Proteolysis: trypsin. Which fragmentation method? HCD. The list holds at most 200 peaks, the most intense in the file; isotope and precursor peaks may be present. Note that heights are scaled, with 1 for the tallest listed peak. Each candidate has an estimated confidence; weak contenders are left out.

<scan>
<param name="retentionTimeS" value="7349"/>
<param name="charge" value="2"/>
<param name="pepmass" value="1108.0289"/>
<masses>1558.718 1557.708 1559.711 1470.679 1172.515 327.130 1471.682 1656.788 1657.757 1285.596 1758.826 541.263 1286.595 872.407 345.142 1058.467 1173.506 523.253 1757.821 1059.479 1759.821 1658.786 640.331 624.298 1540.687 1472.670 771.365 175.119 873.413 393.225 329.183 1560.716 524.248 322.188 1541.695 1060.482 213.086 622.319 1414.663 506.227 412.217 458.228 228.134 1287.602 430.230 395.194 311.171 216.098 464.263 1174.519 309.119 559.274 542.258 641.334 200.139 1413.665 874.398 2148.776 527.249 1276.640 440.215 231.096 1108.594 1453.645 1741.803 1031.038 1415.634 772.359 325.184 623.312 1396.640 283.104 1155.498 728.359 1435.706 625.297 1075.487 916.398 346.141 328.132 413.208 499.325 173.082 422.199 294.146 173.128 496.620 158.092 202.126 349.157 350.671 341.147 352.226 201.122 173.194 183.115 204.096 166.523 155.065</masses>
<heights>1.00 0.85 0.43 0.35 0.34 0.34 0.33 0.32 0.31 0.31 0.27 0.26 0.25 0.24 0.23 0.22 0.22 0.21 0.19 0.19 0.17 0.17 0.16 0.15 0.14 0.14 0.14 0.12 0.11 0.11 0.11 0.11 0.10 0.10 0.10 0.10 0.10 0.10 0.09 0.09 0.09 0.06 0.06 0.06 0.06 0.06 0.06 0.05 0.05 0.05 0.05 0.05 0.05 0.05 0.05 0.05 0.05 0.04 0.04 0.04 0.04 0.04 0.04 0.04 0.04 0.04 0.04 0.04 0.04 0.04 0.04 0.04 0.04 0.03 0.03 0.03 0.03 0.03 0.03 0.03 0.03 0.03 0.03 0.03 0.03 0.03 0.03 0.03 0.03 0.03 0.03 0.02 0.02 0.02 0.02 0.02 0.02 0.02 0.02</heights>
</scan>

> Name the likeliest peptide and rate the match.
{"ETNLTVSGQLNGETFC(cam)AAFR": "99%"}

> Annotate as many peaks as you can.
  158.092 y1-NH3
  173.128 int. TV-CO
  175.119 y1
  183.115 int. TV-H2O
  200.139 int. NL-CO
  201.122 int. TV
  213.086 b2-H2O
  216.098 int. TN
  228.134 int. NL
  231.096 b2
  311.171 int. TNL-H2O
  322.188 y2
  327.130 b3-H2O
  328.132 b3-H2O isotope
  329.183 int. TNL
  345.142 b3
  346.141 b3 isotope
  393.225 y3
  430.230 a4
  440.215 b4-H2O
  458.228 b4
  464.263 y4
  541.263 b5-H2O
  559.274 b5
  624.298 y5
  625.297 y5 isotope
  640.331 b6-H2O
  641.334 b6-H2O isotope
  728.359 b7-NH3
  771.365 y6
  872.407 y7
  873.413 y7 isotope
  1058.467 y9
  1059.479 y9 isotope
  1060.482 y9 2nd isotope
  1155.498 y10-NH3
  1172.515 y10
  1285.596 y11
  1286.595 y11 isotope
  1287.602 y11 2nd isotope
  1396.640 y12-NH3
  1413.665 y12
  1453.645 y13-NH3
  1470.679 y13
  1471.682 y13 isotope
  1540.687 y14-NH3
  1541.695 y14-NH3 isotope
  1557.708 y14
  1558.718 y14 isotope
  1559.711 y14 2nd isotope
  1560.716 y14 3rd isotope
  1656.788 y15
  1757.821 y16
  1758.826 y16 isotope
  1759.821 y16 2nd isotope

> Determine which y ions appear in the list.
y1, y2, y3, y4, y5, y6, y7, y9, y10, y11, y12, y13, y14, y15 and y16.

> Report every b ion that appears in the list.
b2, b3, b4 and b5.

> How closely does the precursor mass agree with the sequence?
The m/z should be 1108.0260 in theory, so the error is +2.6 ppm.

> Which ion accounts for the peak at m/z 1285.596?
m/z 1285.596 is labelled y11, which refers to the last 11 residues (LNGETFCAAFR), charge 1+.